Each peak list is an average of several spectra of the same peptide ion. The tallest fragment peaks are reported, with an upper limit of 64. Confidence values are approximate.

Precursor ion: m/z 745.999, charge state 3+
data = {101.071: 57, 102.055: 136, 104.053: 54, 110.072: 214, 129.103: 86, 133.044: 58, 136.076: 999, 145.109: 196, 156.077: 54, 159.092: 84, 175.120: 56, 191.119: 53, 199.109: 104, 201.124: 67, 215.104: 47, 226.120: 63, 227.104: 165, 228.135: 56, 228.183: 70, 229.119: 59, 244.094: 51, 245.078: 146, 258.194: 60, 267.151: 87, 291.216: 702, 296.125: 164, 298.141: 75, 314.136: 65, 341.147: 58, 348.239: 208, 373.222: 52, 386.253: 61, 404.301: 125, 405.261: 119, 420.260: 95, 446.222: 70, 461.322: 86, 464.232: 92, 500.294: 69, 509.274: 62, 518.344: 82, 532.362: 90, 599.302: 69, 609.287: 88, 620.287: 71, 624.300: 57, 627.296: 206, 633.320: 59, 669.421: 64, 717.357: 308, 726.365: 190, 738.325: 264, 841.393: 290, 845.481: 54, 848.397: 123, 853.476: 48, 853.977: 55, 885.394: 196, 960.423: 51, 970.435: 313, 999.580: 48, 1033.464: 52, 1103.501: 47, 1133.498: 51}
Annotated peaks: 291.22 [y1] | 348.24 [y2] | 738.33 [y5] | 885.39 [y6] | 1103.50 [y8] | 464.23 [b3] | 627.30 [b4] | 726.37 [b5] | 841.39 [b6] | 970.44 [b7] | 1133.50 [b8] | 446.22 [b3-H2O] | 609.29 [b4-H2O] | 599.30 [a4] | 215.10 [int VD] | 245.08 [int DE] | 102.06 [imm. E] | 104.05 [imm. M] | 133.04 [imm. C(cam)] | 136.08 [imm. Y] | 145.11 [tag ion]
Interpretation: [+144.1021]-MSTYVDEYAFFDDC[+57.0215]GK[+144.1021] (99%)
PTMs: an iTRAQ 4-plex tag on the N-terminus, carbamidomethylation on C14 and an iTRAQ 4-plex tag on K16
Formula: C94[13C]6H142N20[15N]2O32S2
Monoisotopic mass: 2234.9744 Da
Matched intensity: 55%
Backbone bonds with an ion: 10 of 15

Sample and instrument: Source species: Plasmodium falciparum. Acquired with HCD fragmentation.